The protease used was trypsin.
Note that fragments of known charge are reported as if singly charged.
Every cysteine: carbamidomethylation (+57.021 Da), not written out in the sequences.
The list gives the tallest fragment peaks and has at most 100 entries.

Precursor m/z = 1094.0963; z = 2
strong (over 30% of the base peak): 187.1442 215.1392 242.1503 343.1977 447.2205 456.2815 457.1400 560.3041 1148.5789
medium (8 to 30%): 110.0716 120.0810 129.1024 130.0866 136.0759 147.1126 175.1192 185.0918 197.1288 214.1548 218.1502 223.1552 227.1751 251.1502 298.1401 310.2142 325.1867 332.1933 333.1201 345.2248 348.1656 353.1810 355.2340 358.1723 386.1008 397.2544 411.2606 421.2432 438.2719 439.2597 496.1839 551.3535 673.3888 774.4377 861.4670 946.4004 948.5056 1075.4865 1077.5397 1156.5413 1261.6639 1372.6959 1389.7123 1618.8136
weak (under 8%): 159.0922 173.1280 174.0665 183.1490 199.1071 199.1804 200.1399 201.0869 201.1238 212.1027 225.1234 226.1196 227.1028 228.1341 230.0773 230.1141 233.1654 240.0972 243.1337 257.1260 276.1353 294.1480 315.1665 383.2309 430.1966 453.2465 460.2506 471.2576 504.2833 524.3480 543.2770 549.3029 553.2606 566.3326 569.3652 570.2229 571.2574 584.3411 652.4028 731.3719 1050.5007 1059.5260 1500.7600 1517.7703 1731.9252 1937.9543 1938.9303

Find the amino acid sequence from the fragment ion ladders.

Precursor: m/z 1094.0963; charge: 2+; neutral mass: 2186.178 Da.

y ladder as read from the C-terminus, with water plus a proton (19.018) as the base:
y1 147.1126: +128.0948 = K
y2 218.1502: +71.0376 = A
y3 332.1933: +114.0431 = N
y4 447.2205: +115.0272 = maybe D
y5 560.3041: +113.0836 = L/I
y6 673.3888: +113.0847 = L/I
y7 774.4377: +101.0489 = T
y8 861.4670: +87.0293 = S
y9 948.5056: +87.0386 = S
y10 1077.5397: +129.0341 = E
y11 1148.5789: +71.0392 = A
y12 1261.6639: +113.0850 = L/I
y13 1389.7123: +128.0484 = Q
y14 1517.7703: +128.0580 = Q
The whole peptide (MH+) lies 669.42 above the last y ion, matching a gap of unknown composition

b series, read from the N-terminus, starting from a proton (1.007):
b2 215.1392: +214.1319 = perhaps L/I + T (order unknown)
b3 343.1977: +128.0585 = Q
b4 456.2815: +113.0838 = L/I
b5 569.3652: +113.0837 = L/I

Joining the ladders at b 569.3652 and y 1517.7703: 101.06 = T

Partial sequence: {214.1319}QLLTQQLAESSTLL{115.0272}NAK. Leu and Ile weigh the same, so both are written L.

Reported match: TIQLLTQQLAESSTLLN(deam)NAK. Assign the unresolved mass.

Gap 214.1319 -> TI (214.132)
Gap 115.0272 -> N(deam) (115.027)
The peptide's calculated mass is 2186.179 Da.

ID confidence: 95%
Matched peaks:
* 343.1977 = b3
* 456.2815 = b4
* 187.1442 = a2
* 242.1503 = IQ internal
* 1148.5789 = y11
* 215.1392 = b2
* 447.2205 = y4
* 560.3041 = y5
* 1261.6639 = y12
* 948.5056 = y9
* 1077.5397 = y10
* 129.1024 = y1-H2O
* 438.2719 = b4-H2O
* 355.2340 = IQL internal
* 147.1126 = y1
* 214.1548 = IQ-CO internal
* 218.1502 = y2
* 325.1867 = b3-H2O
* 332.1933 = y3
* 673.3888 = y6
* 197.1288 = b2-H2O
* 1372.6959 = y13-NH3
* 861.4670 = y8
* 439.2597 = b4-NH3
* 358.1723 = TQQ internal
* 774.4377 = y7
* 1389.7123 = y13
* 130.0866 = y1-NH3
* 227.1751 = LL internal
* 551.3535 = b5-H2O
* 230.1141 = TQ internal
* 569.3652 = b5
* 257.1260 = QQ internal
* 315.1665 = y3-NH3
* 1500.7600 = y14-NH3
* 212.1027 = TQ-H2O internal
* 199.1804 = LL-CO internal
* 201.1238 = y2-NH3
* 201.0869 = AE internal
* 430.1966 = y4-NH3
* 543.2770 = y5-NH3
* 1731.9252 = y16
* 471.2576 = LTQQ internal
* 1059.5260 = y10-H2O
* 652.4028 = b6-H2O
* 200.1399 = y2-H2O
* 230.0773 = N(deam)N internal
* 1517.7703 = y14